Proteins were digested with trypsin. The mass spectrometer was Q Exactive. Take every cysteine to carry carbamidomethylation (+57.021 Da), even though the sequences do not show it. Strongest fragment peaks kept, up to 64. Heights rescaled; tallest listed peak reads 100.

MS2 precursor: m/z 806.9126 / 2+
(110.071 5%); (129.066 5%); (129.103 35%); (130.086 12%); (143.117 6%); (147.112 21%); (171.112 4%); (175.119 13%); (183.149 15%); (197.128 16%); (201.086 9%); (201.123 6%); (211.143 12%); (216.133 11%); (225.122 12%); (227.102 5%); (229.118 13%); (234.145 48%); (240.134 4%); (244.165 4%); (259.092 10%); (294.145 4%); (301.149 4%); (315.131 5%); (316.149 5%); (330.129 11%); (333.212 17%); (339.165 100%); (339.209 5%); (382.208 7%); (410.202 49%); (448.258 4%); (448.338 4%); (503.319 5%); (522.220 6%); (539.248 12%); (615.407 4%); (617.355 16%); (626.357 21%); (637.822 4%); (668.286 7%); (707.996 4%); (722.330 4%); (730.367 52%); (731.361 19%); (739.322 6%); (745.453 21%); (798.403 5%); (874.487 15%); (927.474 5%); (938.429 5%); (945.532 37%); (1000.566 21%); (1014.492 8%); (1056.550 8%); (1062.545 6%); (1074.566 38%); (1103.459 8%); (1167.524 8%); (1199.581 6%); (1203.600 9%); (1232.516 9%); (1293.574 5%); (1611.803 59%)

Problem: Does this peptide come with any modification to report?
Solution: Yes, list cyclisation to pyroglutamate on the N-terminus.

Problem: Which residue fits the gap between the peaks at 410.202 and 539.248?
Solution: The interval measures 129.046 and matches glutamate (E), residue mass 129.043.

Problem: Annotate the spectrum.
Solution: {"y1-H2O": 129.103, "y1-NH3": 130.086, "internal GL-CO": 143.117, "y1": 147.112, "internal GL": 171.112, "a2": 197.128, "internal AE": 201.086, "y2-H2O": 216.133, "b2": 225.122, "y2": 234.145, "internal EE": 259.092, "internal NAE": 315.131, "internal AEE": 330.129, "y3": 333.212, "b3": 339.165, "a4": 382.208, "b4": 410.202, "y5": 503.319, "b5-NH3": 522.220, "b5": 539.248, "y6": 617.355, "y12^2+": 637.822, "b6": 668.286, "b7": 739.322, "y7": 745.453, "p-NH3^2+": 798.403, "y8": 874.487, "y9": 945.532, "y10": 1074.566, "b11": 1167.524}

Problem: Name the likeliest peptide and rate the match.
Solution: (pyro)-QINAEEAEKNGLVSK
Estimated probability: 0.99

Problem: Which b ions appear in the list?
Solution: b2, b3, b4, b5, b6, b7 and b11.